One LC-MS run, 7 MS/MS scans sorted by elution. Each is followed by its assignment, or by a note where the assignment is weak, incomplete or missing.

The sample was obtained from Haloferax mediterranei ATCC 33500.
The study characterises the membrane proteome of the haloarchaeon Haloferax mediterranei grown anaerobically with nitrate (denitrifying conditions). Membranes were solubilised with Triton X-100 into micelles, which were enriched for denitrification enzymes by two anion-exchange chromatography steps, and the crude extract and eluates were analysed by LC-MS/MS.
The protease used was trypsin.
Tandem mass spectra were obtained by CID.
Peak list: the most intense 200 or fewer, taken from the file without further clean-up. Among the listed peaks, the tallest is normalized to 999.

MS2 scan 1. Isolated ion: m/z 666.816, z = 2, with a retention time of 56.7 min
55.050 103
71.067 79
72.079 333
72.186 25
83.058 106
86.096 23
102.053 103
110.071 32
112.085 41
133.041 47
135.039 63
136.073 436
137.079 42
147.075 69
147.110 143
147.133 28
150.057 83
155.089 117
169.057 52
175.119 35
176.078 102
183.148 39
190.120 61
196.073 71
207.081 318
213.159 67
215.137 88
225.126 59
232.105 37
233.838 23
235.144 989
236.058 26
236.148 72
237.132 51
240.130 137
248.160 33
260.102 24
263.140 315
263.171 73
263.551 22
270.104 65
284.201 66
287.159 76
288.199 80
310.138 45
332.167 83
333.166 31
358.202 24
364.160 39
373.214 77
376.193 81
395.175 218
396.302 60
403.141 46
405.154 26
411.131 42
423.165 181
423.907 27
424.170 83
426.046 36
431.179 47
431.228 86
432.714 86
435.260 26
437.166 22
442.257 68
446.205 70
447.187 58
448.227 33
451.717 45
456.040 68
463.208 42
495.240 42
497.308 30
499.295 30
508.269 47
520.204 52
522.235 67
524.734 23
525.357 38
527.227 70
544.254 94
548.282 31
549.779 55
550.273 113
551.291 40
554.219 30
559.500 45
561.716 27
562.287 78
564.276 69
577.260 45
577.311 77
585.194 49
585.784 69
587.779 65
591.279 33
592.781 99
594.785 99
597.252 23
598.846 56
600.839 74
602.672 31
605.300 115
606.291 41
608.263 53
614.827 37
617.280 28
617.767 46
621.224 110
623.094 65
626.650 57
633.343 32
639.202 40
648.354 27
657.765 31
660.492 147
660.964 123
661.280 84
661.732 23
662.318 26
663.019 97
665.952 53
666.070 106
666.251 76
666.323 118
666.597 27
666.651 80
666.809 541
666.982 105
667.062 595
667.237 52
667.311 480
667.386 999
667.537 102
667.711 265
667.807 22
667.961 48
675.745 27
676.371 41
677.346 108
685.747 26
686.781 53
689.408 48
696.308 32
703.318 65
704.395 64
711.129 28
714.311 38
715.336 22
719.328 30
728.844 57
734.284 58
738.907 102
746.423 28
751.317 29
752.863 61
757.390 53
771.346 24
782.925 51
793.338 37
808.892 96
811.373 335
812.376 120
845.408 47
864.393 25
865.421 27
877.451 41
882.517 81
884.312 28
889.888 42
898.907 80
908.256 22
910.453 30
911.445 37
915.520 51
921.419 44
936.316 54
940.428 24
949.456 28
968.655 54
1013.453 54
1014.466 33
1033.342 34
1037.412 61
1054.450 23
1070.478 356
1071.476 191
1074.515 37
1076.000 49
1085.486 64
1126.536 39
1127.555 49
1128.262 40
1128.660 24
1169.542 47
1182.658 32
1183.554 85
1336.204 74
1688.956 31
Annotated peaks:
235.144: a2
666.809: p++
136.073: Imm-Y
1070.478: y9
811.373: y7
72.079: Imm-V
207.081: y2
263.140: b2
395.175: a3
1071.476: y9 13C
423.165: b3
812.376: y7 13C
605.300: int PHEQL
1183.554: b10
150.057: y1
424.170: b3 13C
236.148: a2 13C
527.227: y9-NH3++
522.235: b4
1013.453: b8
1169.542: y10
577.260: y5
364.160: int PHE
1126.536: b9
714.311: y6
448.227: y4
110.071: Imm-H
696.308: y6-H2O
910.453: y8
405.154: b3-H2O
86.096: Imm-L/I
Candidate peptides: {"YVC[Carbamidomethyl]VPHEQLGM": 0.90}

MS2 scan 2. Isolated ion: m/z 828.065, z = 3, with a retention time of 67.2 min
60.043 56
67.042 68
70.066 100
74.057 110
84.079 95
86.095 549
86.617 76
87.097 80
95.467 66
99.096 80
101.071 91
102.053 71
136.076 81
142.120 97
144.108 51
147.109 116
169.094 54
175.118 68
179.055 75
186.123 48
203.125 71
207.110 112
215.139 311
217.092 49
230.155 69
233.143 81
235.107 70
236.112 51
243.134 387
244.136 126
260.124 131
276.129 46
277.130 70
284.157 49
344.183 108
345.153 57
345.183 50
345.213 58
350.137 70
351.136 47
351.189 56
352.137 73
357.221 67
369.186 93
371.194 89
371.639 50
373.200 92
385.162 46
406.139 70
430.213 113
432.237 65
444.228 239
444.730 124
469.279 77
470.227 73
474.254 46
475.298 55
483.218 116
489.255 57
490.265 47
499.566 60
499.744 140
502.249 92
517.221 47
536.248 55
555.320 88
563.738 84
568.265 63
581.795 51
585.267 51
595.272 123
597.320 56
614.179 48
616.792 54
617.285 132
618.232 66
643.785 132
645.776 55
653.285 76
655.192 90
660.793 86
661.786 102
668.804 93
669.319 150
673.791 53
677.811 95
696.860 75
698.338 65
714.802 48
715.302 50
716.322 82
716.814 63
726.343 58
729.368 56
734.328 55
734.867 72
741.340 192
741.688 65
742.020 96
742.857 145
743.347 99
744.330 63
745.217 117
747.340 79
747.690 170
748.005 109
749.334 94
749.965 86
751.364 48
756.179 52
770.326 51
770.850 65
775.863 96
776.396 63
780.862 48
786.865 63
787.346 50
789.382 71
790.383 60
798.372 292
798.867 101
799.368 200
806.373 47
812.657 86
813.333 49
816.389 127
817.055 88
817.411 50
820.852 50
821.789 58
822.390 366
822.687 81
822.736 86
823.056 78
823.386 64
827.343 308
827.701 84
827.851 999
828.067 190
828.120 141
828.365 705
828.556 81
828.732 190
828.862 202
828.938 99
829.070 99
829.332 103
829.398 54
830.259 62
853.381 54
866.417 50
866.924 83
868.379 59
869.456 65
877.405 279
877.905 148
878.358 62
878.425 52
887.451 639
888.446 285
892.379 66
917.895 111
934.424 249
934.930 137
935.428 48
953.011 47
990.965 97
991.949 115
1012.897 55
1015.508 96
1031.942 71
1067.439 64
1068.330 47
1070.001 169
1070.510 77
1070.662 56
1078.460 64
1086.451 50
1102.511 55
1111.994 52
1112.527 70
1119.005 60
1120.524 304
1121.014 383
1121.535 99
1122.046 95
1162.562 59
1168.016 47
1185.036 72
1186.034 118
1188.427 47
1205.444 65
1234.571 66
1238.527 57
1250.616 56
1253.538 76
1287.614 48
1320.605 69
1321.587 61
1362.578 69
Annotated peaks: none
Candidate peptides: unidentified

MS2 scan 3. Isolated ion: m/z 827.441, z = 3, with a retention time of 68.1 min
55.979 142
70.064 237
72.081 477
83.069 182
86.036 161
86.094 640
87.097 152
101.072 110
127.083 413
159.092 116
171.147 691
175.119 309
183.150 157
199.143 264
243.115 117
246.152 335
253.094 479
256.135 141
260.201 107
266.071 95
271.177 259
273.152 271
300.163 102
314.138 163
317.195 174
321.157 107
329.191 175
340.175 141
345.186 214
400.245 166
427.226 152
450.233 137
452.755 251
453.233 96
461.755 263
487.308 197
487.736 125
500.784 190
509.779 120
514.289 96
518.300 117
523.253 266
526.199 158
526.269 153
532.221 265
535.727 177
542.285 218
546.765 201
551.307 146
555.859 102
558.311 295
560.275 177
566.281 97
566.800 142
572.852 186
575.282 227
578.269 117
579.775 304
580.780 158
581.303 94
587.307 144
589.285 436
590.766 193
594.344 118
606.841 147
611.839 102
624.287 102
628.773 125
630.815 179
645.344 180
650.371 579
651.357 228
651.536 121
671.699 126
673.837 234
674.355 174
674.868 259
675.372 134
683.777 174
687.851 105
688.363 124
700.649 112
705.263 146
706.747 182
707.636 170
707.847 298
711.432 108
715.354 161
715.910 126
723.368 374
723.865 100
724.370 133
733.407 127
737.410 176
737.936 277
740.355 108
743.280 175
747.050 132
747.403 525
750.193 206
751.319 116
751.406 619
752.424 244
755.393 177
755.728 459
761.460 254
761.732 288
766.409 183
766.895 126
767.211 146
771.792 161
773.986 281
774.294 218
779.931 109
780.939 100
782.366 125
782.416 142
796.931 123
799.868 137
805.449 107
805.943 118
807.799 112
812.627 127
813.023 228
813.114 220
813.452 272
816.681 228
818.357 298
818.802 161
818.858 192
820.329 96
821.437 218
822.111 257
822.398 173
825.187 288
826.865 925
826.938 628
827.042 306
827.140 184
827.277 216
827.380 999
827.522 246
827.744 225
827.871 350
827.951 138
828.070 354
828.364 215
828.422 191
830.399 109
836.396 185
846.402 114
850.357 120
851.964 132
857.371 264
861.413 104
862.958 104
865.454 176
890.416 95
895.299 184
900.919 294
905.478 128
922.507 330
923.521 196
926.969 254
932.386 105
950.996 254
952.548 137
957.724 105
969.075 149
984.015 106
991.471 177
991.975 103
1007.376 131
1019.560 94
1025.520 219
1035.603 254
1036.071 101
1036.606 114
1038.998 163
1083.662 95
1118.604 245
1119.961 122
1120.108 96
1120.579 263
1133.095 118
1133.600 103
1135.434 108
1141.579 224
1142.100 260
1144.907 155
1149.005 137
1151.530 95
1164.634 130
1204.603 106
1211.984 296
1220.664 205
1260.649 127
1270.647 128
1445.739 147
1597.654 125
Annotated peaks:
171.147: a2
86.094: Imm-L/I
751.406: y7
650.371: y6
72.081: Imm-V
723.368: b15++
246.152: y2
922.507: y8
175.119: y1
199.143: b2
461.755: y8++
674.868: y14++
1035.603: y9
452.755: y8-H2O++
70.064: Imm-P
1141.579: y22++
821.437: p-H2O+++
1220.664: y12
865.454: b17++
329.191: b6-H2O++
317.195: y3
87.097: Imm-L/I 13C
1445.739: b15
566.800: b10++
675.372: y14++ 13C
724.370: b15++ 13C2
905.478: b8
733.407: y7-H2O
1260.649: b12
509.779: y9-NH3++
1133.095: y22-NH3++
518.300: y9++
1036.606: y9 13C
779.931: y16-NH3++
687.851: b14++
1133.600: y22-NH3++ 13C
300.163: y3-NH3
723.865: b15++ 13C
453.233: b8++
Candidate peptides: {"VVPIEHTENLGAGGAIK[Carbamyl]TGYLAAR": 0.40}

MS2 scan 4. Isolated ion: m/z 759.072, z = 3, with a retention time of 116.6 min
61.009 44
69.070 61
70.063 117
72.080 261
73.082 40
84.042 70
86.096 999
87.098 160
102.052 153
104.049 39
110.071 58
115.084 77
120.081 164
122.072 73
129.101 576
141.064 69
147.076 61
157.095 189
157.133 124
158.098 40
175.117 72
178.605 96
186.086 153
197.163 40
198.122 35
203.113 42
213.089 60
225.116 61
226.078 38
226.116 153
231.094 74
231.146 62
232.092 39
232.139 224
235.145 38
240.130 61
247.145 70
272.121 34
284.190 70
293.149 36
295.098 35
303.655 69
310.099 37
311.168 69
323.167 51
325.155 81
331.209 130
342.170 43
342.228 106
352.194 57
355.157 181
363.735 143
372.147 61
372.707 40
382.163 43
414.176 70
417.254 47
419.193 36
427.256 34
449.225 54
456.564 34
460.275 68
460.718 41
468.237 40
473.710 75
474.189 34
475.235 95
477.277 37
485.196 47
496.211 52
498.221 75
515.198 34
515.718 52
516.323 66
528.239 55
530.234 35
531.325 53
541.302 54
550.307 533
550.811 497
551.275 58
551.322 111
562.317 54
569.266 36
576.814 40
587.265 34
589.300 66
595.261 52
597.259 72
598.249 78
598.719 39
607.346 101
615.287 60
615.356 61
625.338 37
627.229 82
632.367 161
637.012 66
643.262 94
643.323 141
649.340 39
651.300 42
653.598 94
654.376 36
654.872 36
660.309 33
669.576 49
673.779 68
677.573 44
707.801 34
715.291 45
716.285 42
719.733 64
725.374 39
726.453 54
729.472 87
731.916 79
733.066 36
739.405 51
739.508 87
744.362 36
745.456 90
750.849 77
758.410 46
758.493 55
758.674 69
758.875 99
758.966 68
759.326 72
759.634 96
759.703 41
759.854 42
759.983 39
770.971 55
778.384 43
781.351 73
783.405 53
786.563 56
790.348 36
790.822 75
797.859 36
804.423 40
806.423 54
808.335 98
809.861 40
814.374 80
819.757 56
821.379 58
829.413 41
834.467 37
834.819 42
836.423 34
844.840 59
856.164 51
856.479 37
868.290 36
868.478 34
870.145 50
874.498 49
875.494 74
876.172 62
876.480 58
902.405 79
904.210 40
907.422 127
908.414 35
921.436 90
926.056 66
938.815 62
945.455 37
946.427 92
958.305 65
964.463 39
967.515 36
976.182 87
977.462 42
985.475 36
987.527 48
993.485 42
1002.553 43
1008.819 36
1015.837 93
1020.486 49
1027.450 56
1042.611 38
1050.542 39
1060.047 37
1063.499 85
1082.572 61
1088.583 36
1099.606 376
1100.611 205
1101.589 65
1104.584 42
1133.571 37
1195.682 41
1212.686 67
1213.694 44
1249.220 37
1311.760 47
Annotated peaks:
86.096: Imm-L/I
129.101: a1
550.307: y10++
550.811: y10++ 13C
1099.606: y10
72.080: Imm-V
232.139: y2
1100.611: y10 13C
157.095: b1
355.157: int PQE
120.081: Imm-F
632.367: y6
87.098: Imm-L/I 13C
186.086: int GQ
226.116: int PQ
331.209: y3
70.063: Imm-P
946.427: b9-H2O
745.456: y7
1063.499: b10
325.155: b3-NH3
598.249: b6-NH3
175.117: y1
597.259: b6-H2O
247.145: int FV
1212.686: y11
372.147: int GQGE
1082.572: y10-NH3
615.356: y6-NH3
528.239: b5
541.302: y10-H2O++
531.325: y5
874.498: y8
1311.760: y12
1213.694: y11 13C
1002.553: y9
382.163: b4-NH3
342.170: b3
1195.682: y11-NH3
158.098: b1 13C
73.082: Imm-V 13C
856.479: y8-H2O
1060.047: y20++
967.515: y18++
198.122: int PQ-CO
427.256: y4-NH3
Candidate peptides: {"[Carbamyl]-IGQGESTTFVLPQELTSLVGR": 0.85}

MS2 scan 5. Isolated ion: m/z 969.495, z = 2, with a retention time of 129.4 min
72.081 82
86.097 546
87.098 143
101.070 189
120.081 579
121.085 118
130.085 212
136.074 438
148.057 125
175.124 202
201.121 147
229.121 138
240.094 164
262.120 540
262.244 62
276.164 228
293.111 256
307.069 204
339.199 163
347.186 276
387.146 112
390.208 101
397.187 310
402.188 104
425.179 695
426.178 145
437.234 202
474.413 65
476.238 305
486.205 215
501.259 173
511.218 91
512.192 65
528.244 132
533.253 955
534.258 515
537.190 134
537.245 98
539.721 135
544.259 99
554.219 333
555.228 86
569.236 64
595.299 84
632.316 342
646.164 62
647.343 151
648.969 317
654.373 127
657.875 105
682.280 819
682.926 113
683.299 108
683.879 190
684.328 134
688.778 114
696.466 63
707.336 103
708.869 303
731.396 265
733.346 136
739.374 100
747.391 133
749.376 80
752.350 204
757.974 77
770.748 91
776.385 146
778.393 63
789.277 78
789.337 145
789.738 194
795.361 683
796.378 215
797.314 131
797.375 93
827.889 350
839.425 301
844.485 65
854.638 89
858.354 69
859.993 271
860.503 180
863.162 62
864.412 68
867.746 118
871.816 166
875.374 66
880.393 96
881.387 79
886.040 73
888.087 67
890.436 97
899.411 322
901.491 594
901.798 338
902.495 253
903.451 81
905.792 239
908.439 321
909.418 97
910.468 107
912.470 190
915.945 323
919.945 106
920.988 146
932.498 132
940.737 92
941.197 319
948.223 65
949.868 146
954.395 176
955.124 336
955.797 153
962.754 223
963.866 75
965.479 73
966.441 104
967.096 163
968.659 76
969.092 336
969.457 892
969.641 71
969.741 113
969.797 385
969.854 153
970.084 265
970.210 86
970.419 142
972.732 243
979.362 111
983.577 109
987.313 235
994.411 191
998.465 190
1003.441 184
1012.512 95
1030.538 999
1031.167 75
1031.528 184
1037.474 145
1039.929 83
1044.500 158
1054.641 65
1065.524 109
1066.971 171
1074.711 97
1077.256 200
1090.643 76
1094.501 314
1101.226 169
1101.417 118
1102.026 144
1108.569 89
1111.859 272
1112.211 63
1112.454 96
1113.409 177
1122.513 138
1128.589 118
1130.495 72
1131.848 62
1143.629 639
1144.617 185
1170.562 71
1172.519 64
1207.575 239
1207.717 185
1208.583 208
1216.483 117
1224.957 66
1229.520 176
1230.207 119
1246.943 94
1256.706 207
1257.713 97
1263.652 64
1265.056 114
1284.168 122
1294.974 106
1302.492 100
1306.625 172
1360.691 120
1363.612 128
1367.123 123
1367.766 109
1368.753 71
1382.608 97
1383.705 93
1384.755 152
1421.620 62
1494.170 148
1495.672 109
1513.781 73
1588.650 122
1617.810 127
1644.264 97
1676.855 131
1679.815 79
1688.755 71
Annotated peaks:
1030.538: y10
533.253: y5
682.280: b5
425.179: b3
795.361: b6
1143.629: y11
901.491: y9
120.081: Imm-F
86.097: Imm-L/I
262.120: b2
534.258: y5 13C
136.074: Imm-Y
632.316: y6
554.219: b4
908.439: b7
1094.501: b9
397.187: a3
476.238: y4
347.186: y3
731.396: y7
293.111: int YE
902.495: y9 13C
1207.575: b10
130.085: y1-NH3
1208.583: b10 13C
1256.706: y12
683.879: y13-H2O++
912.470: y16++
101.070: Imm-Q
1384.755: y13
201.121: y2-NH3
1037.474: b8
426.178: b3 13C
1676.855: y15
121.085: Imm-F 13C
387.146: int GEEA
890.436: b7-H2O
1257.713: y12 13C
1012.512: y10-H2O
72.081: Imm-V
903.451: y16-H2O++
1513.781: y14
844.485: y8
Candidate peptides: {"[Carbamyl]-AFYEQLLEGLVVGEEAK": 0.90}

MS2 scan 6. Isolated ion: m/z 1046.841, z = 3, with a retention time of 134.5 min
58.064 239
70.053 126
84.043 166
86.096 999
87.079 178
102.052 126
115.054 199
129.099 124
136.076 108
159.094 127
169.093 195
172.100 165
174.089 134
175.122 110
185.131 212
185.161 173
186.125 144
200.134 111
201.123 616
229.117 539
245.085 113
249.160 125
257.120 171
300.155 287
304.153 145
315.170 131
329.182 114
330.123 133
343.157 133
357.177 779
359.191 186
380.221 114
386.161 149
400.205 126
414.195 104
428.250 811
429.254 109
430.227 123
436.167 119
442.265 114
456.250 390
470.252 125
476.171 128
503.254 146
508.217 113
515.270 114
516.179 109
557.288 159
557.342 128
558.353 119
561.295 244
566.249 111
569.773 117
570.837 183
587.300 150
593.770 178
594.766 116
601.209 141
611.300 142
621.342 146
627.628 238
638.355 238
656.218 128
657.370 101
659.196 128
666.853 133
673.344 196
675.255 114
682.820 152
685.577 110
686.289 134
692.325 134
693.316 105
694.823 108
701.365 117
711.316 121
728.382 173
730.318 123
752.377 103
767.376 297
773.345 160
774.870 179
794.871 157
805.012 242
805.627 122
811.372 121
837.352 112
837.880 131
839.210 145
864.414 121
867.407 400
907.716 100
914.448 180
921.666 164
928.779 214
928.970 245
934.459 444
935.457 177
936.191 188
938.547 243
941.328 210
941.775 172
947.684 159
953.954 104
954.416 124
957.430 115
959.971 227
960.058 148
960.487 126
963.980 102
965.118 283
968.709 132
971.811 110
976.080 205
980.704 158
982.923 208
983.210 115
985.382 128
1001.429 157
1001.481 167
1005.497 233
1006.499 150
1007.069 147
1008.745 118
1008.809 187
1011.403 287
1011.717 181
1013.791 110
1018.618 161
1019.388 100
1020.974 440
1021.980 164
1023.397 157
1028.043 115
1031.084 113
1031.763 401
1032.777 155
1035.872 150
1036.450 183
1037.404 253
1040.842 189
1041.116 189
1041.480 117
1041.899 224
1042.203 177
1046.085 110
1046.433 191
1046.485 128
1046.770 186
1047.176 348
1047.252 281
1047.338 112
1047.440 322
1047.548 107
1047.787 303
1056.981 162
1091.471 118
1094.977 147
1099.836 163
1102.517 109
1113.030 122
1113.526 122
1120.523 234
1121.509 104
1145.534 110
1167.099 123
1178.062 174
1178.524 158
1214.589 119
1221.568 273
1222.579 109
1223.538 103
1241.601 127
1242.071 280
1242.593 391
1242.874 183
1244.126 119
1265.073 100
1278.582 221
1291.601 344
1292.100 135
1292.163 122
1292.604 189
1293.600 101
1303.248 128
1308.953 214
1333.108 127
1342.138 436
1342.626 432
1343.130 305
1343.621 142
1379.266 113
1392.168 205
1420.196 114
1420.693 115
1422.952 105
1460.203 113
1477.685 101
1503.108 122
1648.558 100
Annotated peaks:
86.096: Imm-L/I
428.250: a5
357.177: b4
201.123: a2
229.117: b2
934.459: y8
1020.974: y19++
1342.138: y25++
456.250: b5
1291.601: y24++
767.376: b8-H2O
300.155: b3
1242.071: y23++
1221.568: y11
638.355: b7-H2O
1120.523: y10
1005.497: y9
1040.842: p-H2O+++
1292.604: y24++ 13C2
914.448: b9
935.457: y8 13C
84.043: Imm-E-H2O
557.288: b6
794.871: y15-NH3++
1006.499: y9 13C
503.254: y9++
621.342: y5
611.300: y11++
1292.100: y24++ 13C
1333.108: y25-H2O++
1113.526: y21++ 13C
1113.030: y21++
1420.693: y27++ 13C
1420.196: y27++
329.182: a4
1102.517: y10-H2O
1222.579: y11 13C
429.254: a5 13C
694.823: y13-NH3++
Candidate peptides: {"DLAGVTVEELANELGAELATDAPTDAFVER and a sodium ion in place of a proton (+21.982 Da), position not fixed by the fragments": 0.40}

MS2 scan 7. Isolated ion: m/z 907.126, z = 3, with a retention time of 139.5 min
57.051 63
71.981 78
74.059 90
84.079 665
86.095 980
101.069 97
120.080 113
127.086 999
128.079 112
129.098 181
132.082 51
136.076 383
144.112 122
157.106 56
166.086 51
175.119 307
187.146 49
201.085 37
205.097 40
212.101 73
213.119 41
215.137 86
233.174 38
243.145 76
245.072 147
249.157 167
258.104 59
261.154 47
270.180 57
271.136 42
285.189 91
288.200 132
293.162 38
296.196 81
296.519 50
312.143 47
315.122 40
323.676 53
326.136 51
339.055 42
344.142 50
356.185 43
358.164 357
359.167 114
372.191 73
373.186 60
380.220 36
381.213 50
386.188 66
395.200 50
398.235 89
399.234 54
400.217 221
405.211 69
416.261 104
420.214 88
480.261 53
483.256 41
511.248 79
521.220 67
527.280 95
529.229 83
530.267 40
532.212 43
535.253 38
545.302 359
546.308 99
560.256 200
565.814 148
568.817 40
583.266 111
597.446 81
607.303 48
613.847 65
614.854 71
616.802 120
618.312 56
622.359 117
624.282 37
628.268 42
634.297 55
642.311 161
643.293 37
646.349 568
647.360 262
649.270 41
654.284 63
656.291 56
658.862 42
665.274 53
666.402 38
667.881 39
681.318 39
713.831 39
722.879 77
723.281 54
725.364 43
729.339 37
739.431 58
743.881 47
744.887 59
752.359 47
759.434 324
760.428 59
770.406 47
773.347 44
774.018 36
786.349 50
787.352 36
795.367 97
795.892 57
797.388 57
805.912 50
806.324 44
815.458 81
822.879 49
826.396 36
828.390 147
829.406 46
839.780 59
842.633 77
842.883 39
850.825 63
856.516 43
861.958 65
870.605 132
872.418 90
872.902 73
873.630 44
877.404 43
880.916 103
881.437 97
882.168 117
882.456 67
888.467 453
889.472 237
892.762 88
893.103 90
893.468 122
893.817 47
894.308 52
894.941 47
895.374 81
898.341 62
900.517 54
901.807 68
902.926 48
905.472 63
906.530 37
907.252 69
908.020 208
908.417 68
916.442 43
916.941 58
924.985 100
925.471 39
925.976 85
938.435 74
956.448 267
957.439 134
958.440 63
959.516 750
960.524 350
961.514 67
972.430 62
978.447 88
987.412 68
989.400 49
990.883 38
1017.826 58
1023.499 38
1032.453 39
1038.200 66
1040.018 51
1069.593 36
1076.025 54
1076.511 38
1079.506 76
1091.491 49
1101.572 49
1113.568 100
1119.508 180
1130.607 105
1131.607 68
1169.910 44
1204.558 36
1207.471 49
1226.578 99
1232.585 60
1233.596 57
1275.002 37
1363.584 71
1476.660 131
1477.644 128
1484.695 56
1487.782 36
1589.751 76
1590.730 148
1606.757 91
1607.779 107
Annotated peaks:
86.095: Imm-L/I
959.516: y8
646.349: y5
888.467: y7
136.076: Imm-Y
545.302: y4
960.524: y8 13C
759.434: y6
175.119: y1
956.448: b9
889.472: y7 13C
400.217: int DLK[Carbamyl]
1119.508: b10
642.311: b6
565.814: y9++
828.390: b7
288.200: y2
1476.660: b13
622.359: y10++
1130.607: y9
416.261: y3
880.916: b15++
1113.568: y9-NH3
546.308: y4 13C
527.280: b5
285.189: int LK[Carbamyl]
872.418: b15-NH3++
74.059: Imm-T
398.235: b4
215.137: int IT
1589.751: b14
243.145: int K[Carbamyl]A
1079.506: b19-NH3++
938.435: b9-H2O
405.211: int GAYI
1131.607: y9 13C
882.456: y14++
521.220: int YIED
613.847: y10-NH3++
1232.585: b11
916.941: b16++ 13C
270.180: b3
1233.596: b11 13C
157.106: y1-H2O
323.676: y5++
480.261: y8++
381.213: b4-NH3
916.442: b16++
201.085: int AE
380.220: y6++
1487.782: y12
Candidate peptides: {"IGVQEDWGAYIEDLK[Carbamyl]AEITEQLR": 0.90}